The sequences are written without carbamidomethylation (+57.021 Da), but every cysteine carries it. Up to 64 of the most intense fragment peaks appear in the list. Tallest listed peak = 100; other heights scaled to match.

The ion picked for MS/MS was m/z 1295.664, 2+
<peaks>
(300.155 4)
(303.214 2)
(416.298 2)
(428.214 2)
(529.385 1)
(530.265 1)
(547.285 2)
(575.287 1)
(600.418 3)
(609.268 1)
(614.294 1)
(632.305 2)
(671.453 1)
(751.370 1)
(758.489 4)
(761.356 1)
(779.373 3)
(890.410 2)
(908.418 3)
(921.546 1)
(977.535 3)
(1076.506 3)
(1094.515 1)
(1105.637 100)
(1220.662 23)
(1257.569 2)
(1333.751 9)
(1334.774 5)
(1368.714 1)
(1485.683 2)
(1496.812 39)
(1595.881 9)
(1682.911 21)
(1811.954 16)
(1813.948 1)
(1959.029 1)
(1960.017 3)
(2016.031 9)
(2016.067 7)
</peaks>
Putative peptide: LADAGFGFESVYIDPSYSAAILRK [99%]
Formula: C120H180N28O36 | Calculated mass: 2589.3115 Da | Bond coverage: 18 of 23 | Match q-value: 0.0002 | Source protein: DUF541 domain-containing protein (NVIE_006880, A0A060HH59) | Location: 173-196 | Observed mass: 2589.313 Da | Residues whose order the peaks leave open: L1-D3, A4-G5, P15-S16, R23-K24
Peak annotations:
| m/z | ion |
|---|---|
| 300.155 | b3 |
| 303.214 | y2 |
| 416.298 | y3 |
| 428.214 | b5 |
| 529.385 | y4 |
| 547.285 | a6 |
| 575.287 | b6 |
| 600.418 | y5 |
| 614.294 | b7-18 |
| 632.305 | b7 |
| 671.453 | y6 |
| 758.489 | y7 |
| 761.356 | b8-18 |
| 779.373 | b8 |
| 890.410 | b9-18 |
| 908.418 | b9 |
| 921.546 | y8 |
| 1076.506 | b11-18 |
| 1094.515 | b11 |
| 1105.637 | y10 |
| 1220.662 | y11 |
| 1257.569 | b12 |
| 1333.751 | y12 |
| 1485.683 | b14 |
| 1496.812 | y13 |
| 1595.881 | y14 |
| 1682.911 | y15 |
| 1811.954 | y16 |
| 1959.029 | y17 |
| 2016.031 | y18 |

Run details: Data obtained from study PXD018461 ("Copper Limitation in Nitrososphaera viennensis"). Taxonomy: Nitrososphaera viennensis EN76. Sample details: strain: EN76; material: cells; treatment: copper limitation (TETA chelator); time: 13 days; extract: TRIzol protein extract. Proteolysis: trypsin. Recorded on Q Exactive Plus. The peak lists were processed by MaxQuant, which moves fragments of known charge to their 1+ m/z.